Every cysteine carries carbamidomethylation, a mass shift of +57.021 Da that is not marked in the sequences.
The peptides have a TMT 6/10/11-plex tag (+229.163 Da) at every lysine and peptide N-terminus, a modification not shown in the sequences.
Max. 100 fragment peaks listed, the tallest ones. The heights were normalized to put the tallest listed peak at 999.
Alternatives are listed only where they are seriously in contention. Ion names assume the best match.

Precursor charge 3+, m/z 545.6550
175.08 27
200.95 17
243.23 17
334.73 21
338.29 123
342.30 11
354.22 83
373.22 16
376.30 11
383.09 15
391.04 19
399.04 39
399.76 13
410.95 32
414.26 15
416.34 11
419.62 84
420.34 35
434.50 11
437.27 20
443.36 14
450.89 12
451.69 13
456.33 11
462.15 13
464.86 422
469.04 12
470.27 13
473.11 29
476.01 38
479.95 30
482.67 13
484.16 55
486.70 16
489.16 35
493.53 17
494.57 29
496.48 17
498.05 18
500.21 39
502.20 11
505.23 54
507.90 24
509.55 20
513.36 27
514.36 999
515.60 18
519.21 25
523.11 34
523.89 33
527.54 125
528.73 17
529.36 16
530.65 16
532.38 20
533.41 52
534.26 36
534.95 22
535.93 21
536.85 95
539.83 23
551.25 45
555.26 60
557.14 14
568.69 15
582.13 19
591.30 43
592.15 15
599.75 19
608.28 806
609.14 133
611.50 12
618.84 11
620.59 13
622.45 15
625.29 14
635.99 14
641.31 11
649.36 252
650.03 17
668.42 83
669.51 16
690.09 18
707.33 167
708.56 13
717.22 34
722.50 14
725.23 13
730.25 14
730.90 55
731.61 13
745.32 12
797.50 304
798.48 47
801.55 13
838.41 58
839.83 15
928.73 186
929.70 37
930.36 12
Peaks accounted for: y1 (175.08); y2 (338.29); y6^2 (354.22); y7^2 (419.62); b6^2 (464.86); y8^2 (484.16); b7^2 (514.36); y4 (551.25); b3 (555.26); y5 (608.28); y5+i (609.14); b10^2 (649.36); b4 (668.42); b4+i (669.51); y6 (707.33); b11^2 (730.90); b5 (797.50); b5+i (798.48); y7 (838.41); b6 (928.73); b6+i (929.70)
Best hit: LVLLEMVGNVYR
How sure: confident, 99%
Molecular formula: C72[13C]4H128N17[15N]O19S
Theoretical neutral mass: 1633.9428 Da
Precursor mass error: +0.2 ppm
Backbone bonds with an ion: 8 of 11
Organism: Paratrimastix pyriformis
Precursor neutral mass: 1633.943 Da
Residues whose order the peaks leave open: L1-L3, N9-V10

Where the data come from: Source species: Paratrimastix pyriformis. The sample: material: cells; tmt channels: differential centrifugation subcellular fractions (LOPIT). The proteins had been digested by trypsin. Recorded with CID fragmentation (instrument: Orbitrap Fusion). Fragment tolerance: 0.5 m/z.